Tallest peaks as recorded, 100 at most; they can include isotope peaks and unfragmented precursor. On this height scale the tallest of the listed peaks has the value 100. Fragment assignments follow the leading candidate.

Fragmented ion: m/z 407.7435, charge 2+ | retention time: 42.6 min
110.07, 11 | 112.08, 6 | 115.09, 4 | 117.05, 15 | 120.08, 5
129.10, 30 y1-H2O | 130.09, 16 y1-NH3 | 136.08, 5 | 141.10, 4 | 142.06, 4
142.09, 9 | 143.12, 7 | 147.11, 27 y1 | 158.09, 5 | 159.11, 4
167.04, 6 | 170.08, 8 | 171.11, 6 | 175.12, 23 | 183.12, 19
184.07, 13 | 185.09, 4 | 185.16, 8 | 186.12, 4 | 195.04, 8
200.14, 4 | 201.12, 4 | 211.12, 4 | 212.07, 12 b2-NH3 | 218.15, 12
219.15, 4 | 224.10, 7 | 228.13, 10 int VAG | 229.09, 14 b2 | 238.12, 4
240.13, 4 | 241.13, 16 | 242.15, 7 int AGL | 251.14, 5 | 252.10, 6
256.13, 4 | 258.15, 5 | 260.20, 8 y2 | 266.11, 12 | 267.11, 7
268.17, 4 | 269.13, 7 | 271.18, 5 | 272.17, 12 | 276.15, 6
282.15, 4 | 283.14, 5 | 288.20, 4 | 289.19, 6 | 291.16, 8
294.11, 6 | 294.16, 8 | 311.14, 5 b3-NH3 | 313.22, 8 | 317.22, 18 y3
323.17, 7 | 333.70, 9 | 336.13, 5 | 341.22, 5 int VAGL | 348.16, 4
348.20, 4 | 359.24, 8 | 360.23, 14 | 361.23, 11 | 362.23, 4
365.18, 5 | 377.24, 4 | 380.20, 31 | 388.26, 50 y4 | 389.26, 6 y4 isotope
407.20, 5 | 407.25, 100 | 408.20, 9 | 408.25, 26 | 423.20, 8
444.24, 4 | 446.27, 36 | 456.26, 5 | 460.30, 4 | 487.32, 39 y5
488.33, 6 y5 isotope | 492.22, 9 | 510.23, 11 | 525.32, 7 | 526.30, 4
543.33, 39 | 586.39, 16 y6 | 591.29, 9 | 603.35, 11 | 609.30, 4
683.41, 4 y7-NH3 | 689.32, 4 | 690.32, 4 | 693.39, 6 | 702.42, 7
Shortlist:
* NNVVAGLK, high
Calculated mass: 813.4709 Da
Precursor mass error: +2.0 ppm
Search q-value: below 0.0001
Residues the ladder does not order: none

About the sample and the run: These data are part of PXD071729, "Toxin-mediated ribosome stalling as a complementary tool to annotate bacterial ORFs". The sample was sourced from Mycobacterium tuberculosis H37Rv. Enzymatic digestion was performed using trypsin. Instrument | Orbitrap Eclipse.